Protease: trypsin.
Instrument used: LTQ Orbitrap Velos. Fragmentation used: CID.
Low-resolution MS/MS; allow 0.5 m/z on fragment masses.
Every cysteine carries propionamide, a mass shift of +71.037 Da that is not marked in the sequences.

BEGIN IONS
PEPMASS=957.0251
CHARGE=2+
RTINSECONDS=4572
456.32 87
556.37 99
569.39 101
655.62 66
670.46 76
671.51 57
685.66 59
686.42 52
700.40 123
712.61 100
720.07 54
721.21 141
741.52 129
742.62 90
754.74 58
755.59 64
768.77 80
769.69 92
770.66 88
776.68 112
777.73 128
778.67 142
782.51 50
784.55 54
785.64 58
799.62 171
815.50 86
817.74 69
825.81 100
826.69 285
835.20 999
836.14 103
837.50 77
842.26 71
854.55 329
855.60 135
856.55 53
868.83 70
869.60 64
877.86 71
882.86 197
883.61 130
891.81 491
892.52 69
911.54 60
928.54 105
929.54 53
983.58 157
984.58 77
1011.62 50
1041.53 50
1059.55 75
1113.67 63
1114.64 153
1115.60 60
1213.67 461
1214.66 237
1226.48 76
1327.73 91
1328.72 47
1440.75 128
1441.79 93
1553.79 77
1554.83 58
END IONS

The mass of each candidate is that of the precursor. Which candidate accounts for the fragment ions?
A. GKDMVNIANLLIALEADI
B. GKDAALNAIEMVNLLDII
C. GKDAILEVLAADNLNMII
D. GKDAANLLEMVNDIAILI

Candidate B: GKDAALNAIEMVNLLDII.

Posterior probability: 0.99
Annotation: b(16)++ (835.20), b(17)++ (891.81), b(12) (1213.67), b(9) (854.55), b(12) M+1 (1214.66), y(7) (799.62), b(10) (983.58), b(11) (1114.64), b(14)++ (721.21), b(9) M+1 (855.60), b(8) (741.52), b(14) (1440.75), b(15)++ (777.73), y(6) (700.40), y(17)++ (928.54), y(5)-NH3 (569.39), b(6) (556.37), b(14) M+1 (1441.79), b(13) (1327.73), y(4)-NH3 (456.32), b(10) M+1 (984.58), b(15) (1553.79), b(9)-NH3 (837.50), b(7) (670.46), y(9) (1059.55), b(11) M+1 (1115.60), b(15) M+1 (1554.83), y(7)-NH3 (782.51), y(9)-H2O (1041.53), b(13) M+1 (1328.72)